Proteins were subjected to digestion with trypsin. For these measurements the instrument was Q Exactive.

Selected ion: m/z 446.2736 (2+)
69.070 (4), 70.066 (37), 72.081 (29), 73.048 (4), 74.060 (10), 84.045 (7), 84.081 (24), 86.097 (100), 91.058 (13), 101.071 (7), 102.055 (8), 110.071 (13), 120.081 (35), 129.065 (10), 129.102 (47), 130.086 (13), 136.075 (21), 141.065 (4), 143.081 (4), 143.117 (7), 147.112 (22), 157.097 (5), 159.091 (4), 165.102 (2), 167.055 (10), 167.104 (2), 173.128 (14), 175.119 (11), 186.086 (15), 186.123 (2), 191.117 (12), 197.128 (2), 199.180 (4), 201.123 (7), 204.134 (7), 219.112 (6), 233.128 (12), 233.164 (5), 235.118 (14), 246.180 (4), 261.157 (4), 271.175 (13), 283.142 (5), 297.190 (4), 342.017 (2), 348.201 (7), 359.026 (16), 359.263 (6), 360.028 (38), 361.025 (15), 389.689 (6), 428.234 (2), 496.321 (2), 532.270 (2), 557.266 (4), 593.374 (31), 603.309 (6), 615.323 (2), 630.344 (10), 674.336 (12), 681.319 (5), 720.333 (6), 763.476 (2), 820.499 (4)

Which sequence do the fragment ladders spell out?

Taking the precursor at m/z 446.2736 with its charge of 2+, we get a neutral mass of 890.533 Da.

y ions, from the C-terminus, starting at water plus a proton (19.018):
y1 147.112: +128.094 = K
y2 246.180: +99.068 = V
y3 359.263: +113.083 = L/I
y4 496.321: +137.058 = H
y5 593.374: +97.053 = P
y7 763.476: +170.102 = tentatively A + V, or G + L/I, order unknown
y8 820.499: +57.023 = G
From: last y ion; to: whole peptide (MH+); difference: 71.04 = A

b series | from N-terminus | start H+ (1.007):
b(n) 129.065: +128.058 = tentatively Q, or A + G, order unknown
b(n) 186.086: +57.021 = G

From b 186.086, y 593.374 and the neutral mass: 113.09 = L/I

Calculated mass 890.534 Da; matched peptide AGGLPHLVK. The masses do not tell L from I, so that choice is not read from the ladders.

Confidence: 99%
Fragment annotation: 70.066 is imm(P); 72.081 is imm(V); 84.081 is imm(K-NH3); 86.097 is imm(L/I); 101.071 is a2; 110.071 is imm(H); 129.065 is b2; 129.102 is y1-H2O; 130.086 is y1-NH3; 147.112 is y1; 186.086 is b3; 246.180 is y2; 297.190 is y5^2; 348.201 is int LPH; 359.263 is y3; 496.321 is y4; 593.374 is y5; 763.476 is y7; 820.499 is y8